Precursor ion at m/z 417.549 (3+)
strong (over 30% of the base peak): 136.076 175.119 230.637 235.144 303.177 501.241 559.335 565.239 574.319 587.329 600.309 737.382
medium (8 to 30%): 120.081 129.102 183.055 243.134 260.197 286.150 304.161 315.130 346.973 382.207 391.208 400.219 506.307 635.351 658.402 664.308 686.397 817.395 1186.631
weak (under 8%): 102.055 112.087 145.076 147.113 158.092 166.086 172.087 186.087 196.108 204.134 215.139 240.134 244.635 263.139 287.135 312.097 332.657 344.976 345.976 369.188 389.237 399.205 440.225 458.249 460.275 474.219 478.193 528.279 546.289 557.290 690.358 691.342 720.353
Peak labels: 175.119 y1; 303.177 y2; 565.239 y4; 664.308 y5; 332.657 y5(2+); 391.208 b3; 196.108 b3(2+); 244.635 b4(2+); 587.329 b5; 686.397 b6; 158.092 y1-NH3; 286.150 y2-NH3; 501.241 y4-CH4SO; 600.309 y5-CH4SO; 559.335 a5; 658.402 a6; 112.087 immonium R-NH3; 120.081 immonium F
Proposed peptide: FRSPVVM(ox)DQR
How sure: confident, 99%
Mods: oxidation on M7
Monoisotopic mass: 1249.6237 Da
Share of listed intensity explained: 55%
Bonds covered: 6 of 9
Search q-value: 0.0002
Protein's organism: Nitrososphaera viennensis
Neutral mass: 1249.625 Da
Residues the ladder does not order: F1-S3, M7-D8

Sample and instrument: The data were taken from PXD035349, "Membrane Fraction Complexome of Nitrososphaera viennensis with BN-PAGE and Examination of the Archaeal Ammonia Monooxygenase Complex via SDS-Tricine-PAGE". Sample source (organism): Nitrososphaera viennensis EN76. Recorded for this sample: strain: EN76; material: membrane fraction; medium: freshwater medium with ammonium chloride and pyruvate; setting: continuous bioreactor culture; extract: n-dodecyl-beta-D-maltoside solubilised membrane proteins, gel bands. The digesting enzyme was trypsin. The experiment used Q Exactive HF as its mass spectrometer. These are deconvoluted peaks, so an ion of higher charge, the precursor included, can appear at its 1+ m/z.